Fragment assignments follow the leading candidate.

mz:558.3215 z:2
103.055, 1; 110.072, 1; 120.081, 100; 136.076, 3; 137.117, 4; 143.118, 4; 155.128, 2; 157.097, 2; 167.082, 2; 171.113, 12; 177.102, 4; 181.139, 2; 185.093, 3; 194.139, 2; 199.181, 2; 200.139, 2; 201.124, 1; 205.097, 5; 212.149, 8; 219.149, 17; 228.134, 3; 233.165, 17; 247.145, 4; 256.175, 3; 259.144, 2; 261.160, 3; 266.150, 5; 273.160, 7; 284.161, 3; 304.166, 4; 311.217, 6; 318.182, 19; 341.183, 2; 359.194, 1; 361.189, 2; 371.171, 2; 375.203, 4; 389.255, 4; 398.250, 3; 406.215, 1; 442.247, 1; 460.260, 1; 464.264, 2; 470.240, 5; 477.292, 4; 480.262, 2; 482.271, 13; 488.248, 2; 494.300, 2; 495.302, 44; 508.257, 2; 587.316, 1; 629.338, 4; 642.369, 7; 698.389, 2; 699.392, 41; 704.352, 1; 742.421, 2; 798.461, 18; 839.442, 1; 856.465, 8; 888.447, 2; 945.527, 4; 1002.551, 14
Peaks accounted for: y1 +K[Label:13C(6)15N(2)] = 155.128, y2 +G = 212.149, y3 +V = 311.217, y4 +S = 398.250, y5 +P = 495.302, y6 +F = 642.369, y7 +G = 699.392, y8 +V = 798.461, y9 +F = 945.527, y10 +G = 1002.551, b2 +IG = 171.113, b3 +F = 318.182, y1-H2O = 137.117, y2-H2O = 194.139, y5-H2O = 477.292, y9-H2O++ = 464.264, a2 = 143.118, VG internal = 157.097, PS-H2O internal = 167.082, GF-CO internal = 177.102, PS internal = 185.093, GF internal = 205.097, FV-CO internal = 219.149, FV internal = 247.145, PSV-H2O internal = 266.150, PSV internal = 284.161, GFV internal = 304.166, PSVG internal = 341.183, GFVG internal = 361.189, immonium F = 120.081
Possible sequences:
1) IGFVGFPSVGK[Label:13C(6)15N(2)] (very high, 99%)
Mods: a heavy SILAC label on K11 | Explained intensity: 76% | Cleavages seen: 10 of 10 | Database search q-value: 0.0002 | Organism: Homo sapiens | Precursor neutral mass: 1114.628 Da | Order not shown by the fragments: none

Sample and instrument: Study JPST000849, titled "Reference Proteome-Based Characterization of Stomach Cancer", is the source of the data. Taxon: Homo sapiens. Recorded for this sample: strain: SNU-1; material: cells; health: stomach cancer; fraction: fraction 7. For digestion, trypsin was used. Acquisition: HCD on Q Exactive.